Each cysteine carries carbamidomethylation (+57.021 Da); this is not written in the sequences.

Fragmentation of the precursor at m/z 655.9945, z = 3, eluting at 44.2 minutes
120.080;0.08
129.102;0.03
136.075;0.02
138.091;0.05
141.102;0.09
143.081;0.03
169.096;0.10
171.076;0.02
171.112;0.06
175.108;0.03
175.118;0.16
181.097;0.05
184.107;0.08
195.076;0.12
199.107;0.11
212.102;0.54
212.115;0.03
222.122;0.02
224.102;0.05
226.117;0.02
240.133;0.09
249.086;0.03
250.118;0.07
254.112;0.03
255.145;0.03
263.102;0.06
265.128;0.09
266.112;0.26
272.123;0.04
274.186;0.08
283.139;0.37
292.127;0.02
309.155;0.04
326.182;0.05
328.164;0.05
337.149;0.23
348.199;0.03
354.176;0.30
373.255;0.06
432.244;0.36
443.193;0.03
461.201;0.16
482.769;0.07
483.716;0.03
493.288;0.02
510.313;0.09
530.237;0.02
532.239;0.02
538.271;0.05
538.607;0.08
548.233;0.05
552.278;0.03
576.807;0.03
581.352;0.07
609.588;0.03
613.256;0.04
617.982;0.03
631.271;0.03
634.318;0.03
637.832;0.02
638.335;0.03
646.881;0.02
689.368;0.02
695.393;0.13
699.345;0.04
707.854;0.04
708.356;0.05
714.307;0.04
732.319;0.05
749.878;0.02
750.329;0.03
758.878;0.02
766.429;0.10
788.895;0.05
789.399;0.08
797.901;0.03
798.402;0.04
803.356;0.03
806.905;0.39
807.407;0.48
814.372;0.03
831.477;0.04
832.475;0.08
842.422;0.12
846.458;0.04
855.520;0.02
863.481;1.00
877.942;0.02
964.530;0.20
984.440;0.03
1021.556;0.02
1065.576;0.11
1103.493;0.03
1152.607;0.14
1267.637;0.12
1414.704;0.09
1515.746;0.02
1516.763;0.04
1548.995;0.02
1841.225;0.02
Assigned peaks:
immonium F 120.080
int(PA-CO) 141.102
int(AA) 143.081
int(PA) 169.096
int(PT-CO) 171.112
y1 175.118
int(PT-H2O) 181.097
a2 184.107
b2-NH3 195.076
int(PT) 199.107
b2 212.102
int(PAA) 240.133
a3 255.145
int(FD) 263.102
b3-H2O 265.128
b3-NH3 266.112
y2 274.186
b3 283.139
a4 326.182
b4-NH3 337.149
y6++ 348.199
b4 354.176
y3 373.255
y8++ 432.244
int(PTFD) 461.201
y9++ 482.769
y4-NH3 493.288
y4 510.313
int(PTFDS) 548.233
b6 552.278
y11++ 576.807
y5 581.352
y18+++ 617.982
y12++ 634.318
y6 695.393
b7 699.345
y13++ 707.854
y13++ iso1 708.356
y7 766.429
y15-H2O++ 797.901
y15-H2O++ iso1 798.402
y15++ 806.905
y15++ iso1 807.407
b8 814.372
y16++ 842.422
y8-NH3 846.458
y8 863.481
y17++ 877.942
y9 964.530
b10-H2O 984.440
y10 1065.576
b11 1103.493
y11 1152.607
y12 1267.637
y13 1414.704
y14 1515.746
Putative peptide: NPAAPTFDSTTPANAHVVR (very strong)
Mods: none
Explained intensity: 83%
Cleavages seen: 18 of 18
Taxon: Nitrososphaera viennensis
Neutral mass: 1964.962 Da
Peptide ends: one end was not made by the enzyme
Residues whose order the peaks leave open: none

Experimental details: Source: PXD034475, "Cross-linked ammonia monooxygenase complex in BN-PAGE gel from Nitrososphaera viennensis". The sample under study is from Nitrososphaera viennensis EN76. Experimental condition: strain: EN76; material: membrane protein complex (ammonia monooxygenase band); treatment: DSSO cross-linking; medium: freshwater medium with ammonium chloride and pyruvate, continuous culture; extract: DDM membrane extract, BN-PAGE band 7. Digestion enzyme: trypsin. Run on Q Exactive HF, fragmented with HCD.